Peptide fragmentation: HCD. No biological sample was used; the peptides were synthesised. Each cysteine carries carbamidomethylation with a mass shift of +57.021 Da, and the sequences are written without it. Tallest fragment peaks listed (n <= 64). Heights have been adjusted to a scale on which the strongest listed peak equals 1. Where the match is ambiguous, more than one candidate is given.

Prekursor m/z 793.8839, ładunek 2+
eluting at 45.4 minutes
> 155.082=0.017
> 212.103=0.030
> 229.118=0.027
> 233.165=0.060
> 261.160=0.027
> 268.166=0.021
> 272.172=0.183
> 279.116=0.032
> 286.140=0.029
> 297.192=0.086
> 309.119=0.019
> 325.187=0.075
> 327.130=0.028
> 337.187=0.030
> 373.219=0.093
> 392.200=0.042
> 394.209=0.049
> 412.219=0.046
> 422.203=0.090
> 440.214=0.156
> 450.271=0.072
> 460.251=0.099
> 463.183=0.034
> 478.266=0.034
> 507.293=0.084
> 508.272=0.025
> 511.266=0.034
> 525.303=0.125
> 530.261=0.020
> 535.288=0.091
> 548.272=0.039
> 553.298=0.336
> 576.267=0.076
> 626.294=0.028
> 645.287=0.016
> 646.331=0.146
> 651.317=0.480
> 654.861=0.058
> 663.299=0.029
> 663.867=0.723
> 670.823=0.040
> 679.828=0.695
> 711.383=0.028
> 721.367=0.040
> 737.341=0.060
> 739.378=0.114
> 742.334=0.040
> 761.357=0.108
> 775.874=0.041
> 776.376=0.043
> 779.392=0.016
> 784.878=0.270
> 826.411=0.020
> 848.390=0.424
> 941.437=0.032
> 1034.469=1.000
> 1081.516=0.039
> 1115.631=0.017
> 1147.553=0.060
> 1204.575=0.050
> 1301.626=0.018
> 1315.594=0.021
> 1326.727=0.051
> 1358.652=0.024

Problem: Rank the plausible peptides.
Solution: LDGPGIWSDWSTPR (high, 99%)

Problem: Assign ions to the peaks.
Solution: 155.082 (internal GP), 212.103 (internal GPG), 229.118 (b2), 268.166 (internal PGI), 272.172 (y2), 286.140 (b3), 325.187 (internal GPGI), 327.130 (internal DGPG), 373.219 (y3), 412.219 (a5), 422.203 (b5-H2O), 440.214 (b5), 460.251 (y4), 525.303 (a6), 535.288 (b6-H2O), 553.298 (b6), 646.331 (y5), 651.317 (y11++), 670.823 (y12-H2O++), 679.828 (y12++), 711.383 (a7), 721.367 (b7-H2O), 737.341 (y13++), 739.378 (b7), 761.357 (y6), 784.878 (parent-H2O++), 826.411 (b8), 848.390 (y7), 941.437 (b9), 1034.469 (y8), 1147.553 (y9), 1204.575 (y10), 1301.626 (y11), 1315.594 (b12), 1358.652 (y12)

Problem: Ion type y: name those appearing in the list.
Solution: y2, y3, y4, y5, y6, y7, y8, y9, y10, y11, y12 and y13.